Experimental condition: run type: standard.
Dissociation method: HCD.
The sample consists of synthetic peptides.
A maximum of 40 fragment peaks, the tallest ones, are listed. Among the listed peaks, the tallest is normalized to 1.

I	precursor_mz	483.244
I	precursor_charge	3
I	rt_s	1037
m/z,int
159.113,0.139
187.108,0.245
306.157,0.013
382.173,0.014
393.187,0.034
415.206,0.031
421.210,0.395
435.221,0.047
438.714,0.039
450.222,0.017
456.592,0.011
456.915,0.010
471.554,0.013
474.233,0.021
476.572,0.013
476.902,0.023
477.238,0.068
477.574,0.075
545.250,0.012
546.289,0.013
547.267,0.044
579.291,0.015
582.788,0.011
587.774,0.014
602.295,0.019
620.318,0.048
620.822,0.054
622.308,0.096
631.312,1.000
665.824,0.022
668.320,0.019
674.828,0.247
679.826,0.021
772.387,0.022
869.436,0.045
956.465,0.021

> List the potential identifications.
VSPAHSPPENGLDK
Assignment confidence: 0.99

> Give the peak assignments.
mz,ion
159.11,a2
187.11,b2
306.16,internal-PAH
393.19,internal-SPAH
421.21,y12 3+
435.22,y8 2+
450.22,y13 3+
477.24,prec-H2O 3+
477.57,prec-H2O 3+ 13C
546.29,y5
547.27,y10 2+
579.29,b6
582.79,y11 2+
622.31,y12-H2O 2+
631.31,y12 2+
665.82,y13-H2O 2+
674.83,y13 2+
772.39,y7
869.44,y8
956.47,y9